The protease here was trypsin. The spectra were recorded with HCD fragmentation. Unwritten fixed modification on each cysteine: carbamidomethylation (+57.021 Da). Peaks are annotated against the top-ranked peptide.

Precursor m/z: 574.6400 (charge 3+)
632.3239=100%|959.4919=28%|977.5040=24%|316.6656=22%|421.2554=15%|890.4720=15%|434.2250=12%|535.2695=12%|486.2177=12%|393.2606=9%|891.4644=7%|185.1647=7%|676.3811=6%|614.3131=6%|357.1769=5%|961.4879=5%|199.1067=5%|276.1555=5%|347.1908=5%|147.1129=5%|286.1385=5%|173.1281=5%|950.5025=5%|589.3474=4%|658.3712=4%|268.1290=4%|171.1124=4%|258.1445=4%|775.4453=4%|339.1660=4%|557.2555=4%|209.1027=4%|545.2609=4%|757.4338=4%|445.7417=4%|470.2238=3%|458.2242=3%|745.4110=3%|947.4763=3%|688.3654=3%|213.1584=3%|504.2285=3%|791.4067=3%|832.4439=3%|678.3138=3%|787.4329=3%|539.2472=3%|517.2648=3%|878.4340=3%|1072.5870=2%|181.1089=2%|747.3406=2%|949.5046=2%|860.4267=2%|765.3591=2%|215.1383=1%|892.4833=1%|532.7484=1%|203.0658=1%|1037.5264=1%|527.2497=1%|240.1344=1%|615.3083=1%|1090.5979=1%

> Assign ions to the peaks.
147.1129 = y1, 276.1555 = y2, 347.1908 = y3, 434.2250 = y4, 535.2695 = y5, 632.3239 = y6, 316.6656 = y6 2+, 745.4110 = y7, 832.4439 = y8, 947.4763 = y9, 213.1584 = b2, 421.2554 = b4, 589.3474 = b6, 676.3811 = b7, 775.4453 = b8, 890.4720 = b9, 445.7417 = b9 2+, 977.5040 = b10, 1090.5979 = b11, 688.3654 = b14 2+, 258.1445 = y2-H2O, 209.1027 = y4-NH3 2+, 517.2648 = y5-H2O, 614.3131 = y6-H2O, 658.3712 = b7-H2O, 757.4338 = b8-H2O, 959.4919 = b10-H2O, 1072.5870 = b11-H2O, 185.1647 = a2, 393.2606 = a4, 949.5046 = a10, 171.1124 = PT-CO internal, 199.1067 = PT internal, 203.0658 = DS internal, 268.1290 = PTS-H2O internal, 286.1385 = PTS internal, 357.1769 = PTSA internal, 470.2238 = PASVD internal, 486.2177 = PTSAE internal, 557.2555 = PASVDS internal

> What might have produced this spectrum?
VLAHPASVDSIPTSAEK
ID confidence: high

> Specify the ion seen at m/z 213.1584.
It is b2 at m/z 213.1584: the first 2 residues (VL), charge 1+.